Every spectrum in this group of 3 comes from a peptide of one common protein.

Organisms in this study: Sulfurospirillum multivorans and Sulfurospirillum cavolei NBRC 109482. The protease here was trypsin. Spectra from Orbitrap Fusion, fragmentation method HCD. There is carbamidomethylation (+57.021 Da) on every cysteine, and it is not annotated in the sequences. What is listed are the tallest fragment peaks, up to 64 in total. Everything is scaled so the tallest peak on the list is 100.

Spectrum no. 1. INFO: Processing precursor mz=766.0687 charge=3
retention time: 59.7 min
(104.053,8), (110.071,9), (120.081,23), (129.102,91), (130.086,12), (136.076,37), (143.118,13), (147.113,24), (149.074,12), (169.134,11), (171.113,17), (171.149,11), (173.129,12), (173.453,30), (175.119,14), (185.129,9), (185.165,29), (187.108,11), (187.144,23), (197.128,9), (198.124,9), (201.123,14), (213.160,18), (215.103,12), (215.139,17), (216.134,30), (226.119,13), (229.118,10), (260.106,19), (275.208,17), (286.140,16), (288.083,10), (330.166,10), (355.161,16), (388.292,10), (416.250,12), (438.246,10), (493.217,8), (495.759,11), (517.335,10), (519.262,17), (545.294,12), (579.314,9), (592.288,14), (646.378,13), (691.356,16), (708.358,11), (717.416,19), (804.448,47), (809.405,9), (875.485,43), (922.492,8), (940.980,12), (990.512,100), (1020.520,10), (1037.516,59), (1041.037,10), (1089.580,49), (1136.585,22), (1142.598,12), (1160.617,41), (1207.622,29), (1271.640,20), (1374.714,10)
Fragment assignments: 129.102: y(1)-18; 130.086: y(1)-17; 136.076: Y immonium; 143.118: internal-VA-28; 147.113: y(1); 171.113: internal-VA; 173.129: internal-SL-28; 187.108: internal-DV-28; 187.144: internal-TL-28; 197.128: internal-TL-18; 198.124: b(2)-18; 201.123: internal-SL; 215.103: internal-DV; 215.139: internal-TL; 216.134: b(2); 229.118: internal-LD; 275.208: y(2); 286.140: b(3)-17; 330.166: internal-TLD; 388.292: y(3); 416.250: b(4); 438.246: y(8)(2+); 495.759: y(9)(2+); 517.335: y(4); 519.262: b(9)(2+); 545.294: y(10)(2+); 579.314: b(5); 646.378: y(5); 708.358: b(6); 717.416: y(6); 804.448: y(7); 809.405: b(7); 875.485: y(8); 922.492: b(8); 940.980: y(17)(2+); 990.512: y(9); 1037.516: b(9); 1041.037: y(19)(2+); 1089.580: y(10); 1136.585: b(10); 1142.598: y(11)-18; 1160.617: y(11); 1207.622: b(11); 1374.714: y(13)
Rank 1: SKSLYETLDVAVDASAEEIKK
Certainty: very strong, 99%

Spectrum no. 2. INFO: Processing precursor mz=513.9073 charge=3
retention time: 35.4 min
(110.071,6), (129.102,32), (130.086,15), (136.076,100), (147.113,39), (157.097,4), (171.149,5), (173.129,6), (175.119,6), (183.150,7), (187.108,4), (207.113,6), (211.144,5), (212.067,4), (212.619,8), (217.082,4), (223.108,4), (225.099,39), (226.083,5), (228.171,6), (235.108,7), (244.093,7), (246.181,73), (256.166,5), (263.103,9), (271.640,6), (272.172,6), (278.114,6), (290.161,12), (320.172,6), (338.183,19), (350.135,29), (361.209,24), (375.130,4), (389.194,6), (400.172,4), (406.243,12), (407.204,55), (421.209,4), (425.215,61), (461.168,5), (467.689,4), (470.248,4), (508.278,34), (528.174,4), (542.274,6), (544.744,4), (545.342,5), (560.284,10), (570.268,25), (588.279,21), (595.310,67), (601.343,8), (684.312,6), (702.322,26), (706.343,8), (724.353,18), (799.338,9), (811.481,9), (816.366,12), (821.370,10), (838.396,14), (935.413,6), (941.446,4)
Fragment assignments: 110.071: H immonium; 129.102: y(1)-18; 130.086: y(1)-17; 136.076: Y immonium; 147.113: y(1); 207.113: internal-SF-28; 217.082: internal-ES; 225.099: b(2); 226.083: internal-NE-18; 228.171: y(2)-18; 235.108: internal-SF; 244.093: internal-NE; 246.181: y(2); 263.103: internal-FD; 278.114: internal-YN; 320.172: b(3)-18; 338.183: b(3); 350.135: internal-SFD; 361.209: y(3); 400.172: b(7)-17(2+); 407.204: b(4)-18; 425.215: b(4); 508.278: y(4); 560.284: a(5); 570.268: b(5)-18; 588.279: b(5); 595.310: y(5); 684.312: b(6)-18; 702.322: b(6); 706.343: y(6)-18; 724.353: y(6); 799.338: b(7)-17; 816.366: b(7); 821.370: y(7)-17; 838.396: y(7); 935.413: y(8)-17
Rank 1: HSLSYNNESFDVK
Certainty: very strong, 99%

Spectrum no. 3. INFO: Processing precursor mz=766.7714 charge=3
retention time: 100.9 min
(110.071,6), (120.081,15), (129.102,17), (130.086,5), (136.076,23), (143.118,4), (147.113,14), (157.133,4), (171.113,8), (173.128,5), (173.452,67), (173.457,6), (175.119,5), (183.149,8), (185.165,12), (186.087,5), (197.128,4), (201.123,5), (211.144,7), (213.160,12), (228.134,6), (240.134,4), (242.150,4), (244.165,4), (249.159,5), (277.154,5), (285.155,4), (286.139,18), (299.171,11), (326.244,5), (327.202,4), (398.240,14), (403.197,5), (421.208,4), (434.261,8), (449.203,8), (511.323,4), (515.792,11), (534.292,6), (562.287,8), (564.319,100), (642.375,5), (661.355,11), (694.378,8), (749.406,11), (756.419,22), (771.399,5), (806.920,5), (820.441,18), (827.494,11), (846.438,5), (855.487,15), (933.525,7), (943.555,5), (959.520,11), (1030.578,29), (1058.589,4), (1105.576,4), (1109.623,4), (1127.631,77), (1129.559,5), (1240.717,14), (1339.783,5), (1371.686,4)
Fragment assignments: 129.102: y(1)-18; 130.086: y(1)-17; 136.076: Y immonium; 143.118: internal-VA-28; 147.113: y(1); 171.113: internal-VA; 173.128: internal-SL-28; 183.149: internal-LP-28; 185.165: internal-LV-28; 186.087: internal-AN; 201.123: internal-SL; 211.144: internal-LP; 213.160: internal-LV; 228.134: internal-NI; 249.159: internal-LY-28; 277.154: internal-LY; 285.155: internal-VAN; 286.139: b(3); 299.171: internal-ANI; 326.244: internal-IVL; 327.202: internal-NIV; 398.240: internal-LVAN; 421.208: a(4); 434.261: y(4); 449.203: b(4); 515.792: y(10)(2+); 534.292: a(5); 562.287: b(5); 564.319: y(11)(2+); 661.355: b(6); 749.406: y(7); 820.441: y(8); 846.438: b(8); 933.525: y(9); 959.520: b(9); 1030.578: y(10); 1058.589: b(10); 1109.623: y(11)-18; 1127.631: y(11); 1240.717: y(12); 1339.783: y(13)
Rank 1: GDLYLVANIVLPPLASLDSSLK
Certainty: very strong, 99%

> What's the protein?
Curved DNA-binding protein CbpA (cbpA, A0AA86AMX5, Sulfurospirillum multivorans).

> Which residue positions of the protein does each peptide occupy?
SKSLYETLDVAVDASAEEIKK (2-22), HSLSYNNESFDVK (151-163), GDLYLVANIVLPPLASLDSSLK (265-286).

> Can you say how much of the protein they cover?
Together they cover 56 out of 295 residues (19%).